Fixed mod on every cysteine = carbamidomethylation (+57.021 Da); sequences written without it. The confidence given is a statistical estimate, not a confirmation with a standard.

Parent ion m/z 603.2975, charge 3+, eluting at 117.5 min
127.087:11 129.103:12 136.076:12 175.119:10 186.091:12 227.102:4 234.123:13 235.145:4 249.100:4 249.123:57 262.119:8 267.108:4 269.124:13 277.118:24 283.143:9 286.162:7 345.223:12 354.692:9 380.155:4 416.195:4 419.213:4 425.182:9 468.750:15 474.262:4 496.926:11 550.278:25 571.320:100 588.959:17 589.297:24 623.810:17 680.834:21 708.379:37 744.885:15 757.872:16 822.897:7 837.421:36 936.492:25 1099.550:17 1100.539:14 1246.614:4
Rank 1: [+43.0058]-FEKNFYVEHPEVAR
Estimated probability: 99%
Molecular formula: C83H118N22O24
Precursor error: +1.0 ppm
Observed mass: 1806.871 Da
Order not shown by the fragments: F1-E2, V12-A13
Peaks accounted for:
127.087 11 ?
129.103 12 ?
136.076 12 immonium Y
175.119 10 y1
186.091 12 ?
227.102 4 internal PE
234.123 13 internal NF-CO
235.145 4 ?
249.100 4 internal EH-H2O
249.123 57 ?
262.119 8 internal NF
267.108 4 internal EH
269.124 13 ?
277.118 24 ?
283.143 9 ?
286.162 7 y5^2
345.223 12 y3
354.692 9 y6^2
380.155 4 ?
416.195 4 ?
419.213 4 y7^2
425.182 9 internal NFY
468.750 15 y8^2
474.262 4 y4
496.926 11 y12^3
550.278 25 y9^2
571.320 100 y5
588.959 17 ?
589.297 24 ?
623.810 17 y10^2
680.834 21 y11^2
708.379 37 y6
744.885 15 y12^2
757.872 16 ?
822.897 7 ?
837.421 36 y7
936.492 25 y8
1099.550 17 y9
1100.539 14 ?
1246.614 4 y10

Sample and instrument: Sample organism: Homo sapiens. Conditions of this sample: strain: LoVo. Digestion was done with trypsin. Ion dissociation was performed by HCD.